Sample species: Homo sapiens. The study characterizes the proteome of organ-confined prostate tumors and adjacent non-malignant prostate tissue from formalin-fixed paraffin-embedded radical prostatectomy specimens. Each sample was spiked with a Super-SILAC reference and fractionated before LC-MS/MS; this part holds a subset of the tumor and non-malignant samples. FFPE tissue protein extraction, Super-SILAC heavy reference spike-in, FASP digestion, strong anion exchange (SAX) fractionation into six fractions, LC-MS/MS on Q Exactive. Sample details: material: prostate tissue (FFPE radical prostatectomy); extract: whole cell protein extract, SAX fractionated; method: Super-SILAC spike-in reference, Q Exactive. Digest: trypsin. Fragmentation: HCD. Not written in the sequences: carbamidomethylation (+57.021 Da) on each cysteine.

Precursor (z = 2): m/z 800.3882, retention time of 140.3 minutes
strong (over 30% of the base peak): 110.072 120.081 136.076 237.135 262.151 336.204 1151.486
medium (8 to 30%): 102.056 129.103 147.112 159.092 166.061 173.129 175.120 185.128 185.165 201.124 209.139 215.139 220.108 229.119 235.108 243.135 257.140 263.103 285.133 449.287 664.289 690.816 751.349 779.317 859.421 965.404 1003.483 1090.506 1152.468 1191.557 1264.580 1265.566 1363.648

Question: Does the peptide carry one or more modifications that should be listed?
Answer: Yes, it bears deamidation on N7.

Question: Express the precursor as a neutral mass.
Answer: The neutral mass is 1598.762 Da, from (m/z − 1.00728) × 2.

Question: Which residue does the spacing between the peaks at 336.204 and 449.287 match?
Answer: Observed difference: 113.083. Matching residue: leucine or isoleucine (L/I). Residue mass: 113.084.

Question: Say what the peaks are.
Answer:
102.056  immonium E
110.072  immonium H
159.092  immonium W
175.120  y1+
209.139  a2+
237.135  b2+
262.151  y2+
336.204  b3+
449.287  b4+
664.289  y6+
779.317  y7+
965.404  y8+
1151.486  y9+
1264.580  y10+
1363.648  y11+

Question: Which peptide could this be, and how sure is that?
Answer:
* VHVLWWN[Deamidated]ESADSR (prob. 99%)